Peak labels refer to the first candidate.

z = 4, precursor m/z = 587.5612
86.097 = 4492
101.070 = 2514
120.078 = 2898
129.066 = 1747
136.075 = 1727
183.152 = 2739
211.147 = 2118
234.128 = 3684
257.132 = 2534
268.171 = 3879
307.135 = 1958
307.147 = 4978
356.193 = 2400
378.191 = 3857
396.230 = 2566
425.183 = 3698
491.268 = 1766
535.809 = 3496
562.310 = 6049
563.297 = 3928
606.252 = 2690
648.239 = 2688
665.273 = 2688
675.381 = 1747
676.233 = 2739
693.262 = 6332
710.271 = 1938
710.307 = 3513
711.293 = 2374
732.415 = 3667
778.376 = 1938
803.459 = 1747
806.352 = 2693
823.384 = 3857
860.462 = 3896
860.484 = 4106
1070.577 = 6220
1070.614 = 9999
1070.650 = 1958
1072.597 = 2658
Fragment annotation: 86.097 is immonium L/I | 120.078 is immonium F | 129.066 is int GA | 136.075 is immonium Y | 183.152 is int PL-CO | 211.147 is int PL | 234.128 is a2 | 268.171 is int PLG | 307.147 is y2 | 378.191 is y3 | 396.230 is int AQVP | 425.183 is b3 | 491.268 is y4 | 535.809 is y11^2+ | 562.310 is y5 | 675.381 is y6 | 693.262 is b7-NH3 | 710.307 is b7 | 732.415 is y7 | 803.459 is y8 | 806.352 is b8-NH3 | 823.384 is b8 | 860.462 is y9 | 1070.614 is y11
Candidates, best first:
* NFYGGNGIVGAQVPLGAGIALAC[+57.0215]K (0.90)
PTMs: carbamidomethylation on C23
Chemical formula: C105H167N29O30S
Precursor error: +0.1 ppm
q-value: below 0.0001
From protein: Pyruvate dehydrogenase E1 component subunit alpha, somatic form, mitochondrial (PDHA1, P08559)
Taxon: Homo sapiens
Measured neutral mass: 2346.216 Da
Order not shown by the fragments: N1-Y3, G4-G7, V9-V13, P14-L15, C23-K24

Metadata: The analysed material came from Homo sapiens. Protease for the digest: trypsin. Mass spectrometer used: TripleTOF 5600.